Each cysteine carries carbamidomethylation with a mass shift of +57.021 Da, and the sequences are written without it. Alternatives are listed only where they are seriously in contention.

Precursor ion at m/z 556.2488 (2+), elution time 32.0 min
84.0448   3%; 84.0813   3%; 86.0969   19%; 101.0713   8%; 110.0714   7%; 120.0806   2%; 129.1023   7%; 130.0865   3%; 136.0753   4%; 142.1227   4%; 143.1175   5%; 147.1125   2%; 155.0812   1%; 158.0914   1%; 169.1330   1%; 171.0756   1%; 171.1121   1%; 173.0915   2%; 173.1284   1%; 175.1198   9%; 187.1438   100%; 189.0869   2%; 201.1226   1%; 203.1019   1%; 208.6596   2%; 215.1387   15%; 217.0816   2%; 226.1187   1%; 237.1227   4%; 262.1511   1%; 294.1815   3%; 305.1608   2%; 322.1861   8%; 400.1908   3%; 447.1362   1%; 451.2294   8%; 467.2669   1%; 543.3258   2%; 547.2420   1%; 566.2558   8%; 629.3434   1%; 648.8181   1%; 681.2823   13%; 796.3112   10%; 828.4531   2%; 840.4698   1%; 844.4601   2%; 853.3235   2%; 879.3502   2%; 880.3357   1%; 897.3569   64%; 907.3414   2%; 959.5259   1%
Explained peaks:
  175.12 y1
  322.19 y2
  451.23 y3
  566.26 y4
  681.28 y5
  796.31 y6
  897.36 y7
  215.14 b2
  158.09 y1-NH3
  305.16 y2-NH3
  879.35 y7-H2O
  880.34 y7-NH3
  187.14 a2
  547.24 precursor-H2O²⁺
  189.09 int TD-CO
  217.08 int TD
  447.14 int TDDD
  84.04 immonium E-H2O
  86.10 immonium L/I
  120.08 immonium F
Rank 1: TITDDDEFR
Confidence in the match: almost certain
Monoisotopic mass: 1110.4829 Da
Mass error: +0.1 ppm
Matched intensity: 76%
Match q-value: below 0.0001
Measured neutral mass: 1110.483 Da
Residues whose order the peaks leave open: T1-I2

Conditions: The biological material was derived from Amycolatopsis mediterranei S699. Recorded for this sample: material: cells. For digestion, trypsin was used. The experiment used Q Exactive as its mass spectrometer.